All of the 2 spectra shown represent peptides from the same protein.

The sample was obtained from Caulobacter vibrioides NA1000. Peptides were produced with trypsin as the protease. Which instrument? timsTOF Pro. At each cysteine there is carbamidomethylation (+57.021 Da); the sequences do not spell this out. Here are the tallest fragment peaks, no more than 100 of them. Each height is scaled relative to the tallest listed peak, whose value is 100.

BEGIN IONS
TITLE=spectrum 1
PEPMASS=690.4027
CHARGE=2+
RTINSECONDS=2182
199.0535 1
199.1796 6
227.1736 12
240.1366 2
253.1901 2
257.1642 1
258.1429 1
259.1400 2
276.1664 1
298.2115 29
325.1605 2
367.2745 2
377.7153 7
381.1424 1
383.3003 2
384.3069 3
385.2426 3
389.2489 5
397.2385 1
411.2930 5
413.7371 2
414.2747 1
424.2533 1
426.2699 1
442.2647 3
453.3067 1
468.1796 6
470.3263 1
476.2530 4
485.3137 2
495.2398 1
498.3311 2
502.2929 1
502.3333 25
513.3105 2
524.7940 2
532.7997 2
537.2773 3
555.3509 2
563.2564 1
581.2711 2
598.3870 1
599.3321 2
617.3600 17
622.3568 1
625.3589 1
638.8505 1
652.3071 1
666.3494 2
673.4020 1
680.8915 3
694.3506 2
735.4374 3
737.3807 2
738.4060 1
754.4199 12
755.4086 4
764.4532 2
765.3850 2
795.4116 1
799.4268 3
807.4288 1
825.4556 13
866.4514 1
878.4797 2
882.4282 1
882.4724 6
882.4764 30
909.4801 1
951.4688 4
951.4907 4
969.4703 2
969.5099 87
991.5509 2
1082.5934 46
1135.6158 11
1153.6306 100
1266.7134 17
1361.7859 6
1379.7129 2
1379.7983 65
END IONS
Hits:
1) LIALSGAHDLLTR	0.99
Matched peaks: [(276.1664, "y2"), (389.2489, "y3"), (502.3333, "y4"), (617.3600, "y5"), (754.4199, "y6"), (377.7153, "y6 2+"), (825.4556, "y7"), (882.4764, "y8"), (969.5099, "y9"), (1082.5934, "y10"), (1153.6306, "y11"), (1266.7134, "y12"), (227.1736, "b2"), (298.2115, "b3"), (411.2930, "b4"), (498.3311, "b5"), (555.3509, "b6"), (878.4797, "b9"), (991.5509, "b10"), (259.1400, "y2-NH3"), (951.4907, "y9-H2O"), (476.2530, "y9-H2O 2+"), (532.7997, "y10-H2O 2+"), (1135.6158, "y11-H2O"), (199.1796, "a2"), (383.3003, "a4"), (1379.7983, "p"), (258.1429, "internal LSG"), (385.2426, "internal IALS")]

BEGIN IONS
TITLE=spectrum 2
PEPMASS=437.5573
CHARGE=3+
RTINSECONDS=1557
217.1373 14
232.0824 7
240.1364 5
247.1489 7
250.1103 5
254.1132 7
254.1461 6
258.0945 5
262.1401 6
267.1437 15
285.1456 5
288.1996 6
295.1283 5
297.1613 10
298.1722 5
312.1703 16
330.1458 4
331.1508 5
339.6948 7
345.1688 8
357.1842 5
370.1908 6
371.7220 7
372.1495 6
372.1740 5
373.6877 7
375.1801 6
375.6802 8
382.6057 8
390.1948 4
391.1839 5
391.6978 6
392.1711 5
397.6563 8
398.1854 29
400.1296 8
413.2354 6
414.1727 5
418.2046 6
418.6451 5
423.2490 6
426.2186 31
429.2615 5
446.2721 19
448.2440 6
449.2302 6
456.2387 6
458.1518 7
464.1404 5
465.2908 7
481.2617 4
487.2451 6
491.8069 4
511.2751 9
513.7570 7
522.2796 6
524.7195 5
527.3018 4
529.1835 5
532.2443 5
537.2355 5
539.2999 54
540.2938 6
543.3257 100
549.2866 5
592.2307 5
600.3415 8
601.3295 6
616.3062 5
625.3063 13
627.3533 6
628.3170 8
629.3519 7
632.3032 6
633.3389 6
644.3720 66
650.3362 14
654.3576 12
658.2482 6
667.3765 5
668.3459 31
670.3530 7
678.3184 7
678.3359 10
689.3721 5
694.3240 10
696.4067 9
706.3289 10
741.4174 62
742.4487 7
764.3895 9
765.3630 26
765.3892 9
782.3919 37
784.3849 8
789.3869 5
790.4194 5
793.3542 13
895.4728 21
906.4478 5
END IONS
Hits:
1) QGVMINELNHR	0.99
Matched peaks: [(426.2186, "y3"), (539.2999, "y4"), (668.3459, "y5"), (782.3919, "y6"), (391.6978, "y6 2+"), (895.4728, "y7"), (448.2440, "y7 2+"), (513.7570, "y8 2+"), (522.2796, "y4-NH3"), (650.3362, "y5-H2O"), (764.3895, "y6-H2O"), (765.3630, "y6-NH3"), (267.1437, "b3-H2O"), (398.1854, "b4-H2O"), (511.2751, "b5-H2O"), (625.3063, "b6-H2O")]

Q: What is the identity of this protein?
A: histidine kinase (CCNA_03003, A0A0H3CB64).

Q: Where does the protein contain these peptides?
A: QGVMINELNHR (362-372), LIALSGAHDLLTR (403-415).

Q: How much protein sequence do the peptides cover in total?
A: Sequence coverage is 4% (24 of 556 residues).